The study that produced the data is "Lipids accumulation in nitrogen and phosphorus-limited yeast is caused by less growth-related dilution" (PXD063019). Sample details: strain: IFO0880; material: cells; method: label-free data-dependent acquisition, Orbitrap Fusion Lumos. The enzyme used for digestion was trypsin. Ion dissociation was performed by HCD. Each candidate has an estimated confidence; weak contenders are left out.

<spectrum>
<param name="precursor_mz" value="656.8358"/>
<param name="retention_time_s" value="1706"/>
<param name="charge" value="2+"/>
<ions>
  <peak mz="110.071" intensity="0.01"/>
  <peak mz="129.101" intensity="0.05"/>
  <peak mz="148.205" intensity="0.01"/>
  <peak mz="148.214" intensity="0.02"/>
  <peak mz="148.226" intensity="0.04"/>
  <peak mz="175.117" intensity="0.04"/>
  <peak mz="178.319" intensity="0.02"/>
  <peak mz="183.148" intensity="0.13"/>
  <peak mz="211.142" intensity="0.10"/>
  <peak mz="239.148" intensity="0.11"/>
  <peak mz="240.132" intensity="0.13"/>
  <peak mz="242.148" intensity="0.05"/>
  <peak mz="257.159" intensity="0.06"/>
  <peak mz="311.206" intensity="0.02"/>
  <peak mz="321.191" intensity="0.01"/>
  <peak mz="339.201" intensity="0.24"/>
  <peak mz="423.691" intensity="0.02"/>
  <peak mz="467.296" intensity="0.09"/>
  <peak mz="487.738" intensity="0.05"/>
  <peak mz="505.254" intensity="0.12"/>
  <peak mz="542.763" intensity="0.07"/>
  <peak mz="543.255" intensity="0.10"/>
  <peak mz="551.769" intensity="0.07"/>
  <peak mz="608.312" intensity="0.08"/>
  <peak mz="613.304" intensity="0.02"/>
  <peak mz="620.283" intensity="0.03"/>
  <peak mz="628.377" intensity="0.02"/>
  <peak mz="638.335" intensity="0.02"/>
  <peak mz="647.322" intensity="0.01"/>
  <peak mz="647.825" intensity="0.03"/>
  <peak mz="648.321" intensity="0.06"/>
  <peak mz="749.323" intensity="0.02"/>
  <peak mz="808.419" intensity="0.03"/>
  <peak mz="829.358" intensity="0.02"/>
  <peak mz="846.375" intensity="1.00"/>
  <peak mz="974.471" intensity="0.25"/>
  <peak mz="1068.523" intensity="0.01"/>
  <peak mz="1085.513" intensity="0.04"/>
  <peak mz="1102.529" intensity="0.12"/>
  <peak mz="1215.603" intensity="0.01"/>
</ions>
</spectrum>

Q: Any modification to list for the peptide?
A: Modifications to report: none.

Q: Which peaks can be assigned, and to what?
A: y1 +R at 175.117, y4 +AMQ at 505.254, y5 +D at 620.283, y6 +E at 749.323, y7 +P at 846.375, y7++ at 423.691, y8 +K at 974.471, y8++ at 487.738, y9 +Q at 1102.529, y9++ at 551.769, y10 +L at 1215.603, y10++ at 608.312, b2 +PL at 211.142, b3 +Q at 339.201, b4 +K at 467.296, b7 +PED at 808.419, y9-H2O++ at 542.763, y9-NH3++ at 543.255, b3-H2O at 321.191, a2 at 183.148, a3 at 311.206, p-H2O++ at 647.825, p-NH3++ at 648.321, internal-LQ at 242.148, internal-QK at 257.159

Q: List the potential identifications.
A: {"PLQKPEDAMQR": "very high, 99%"}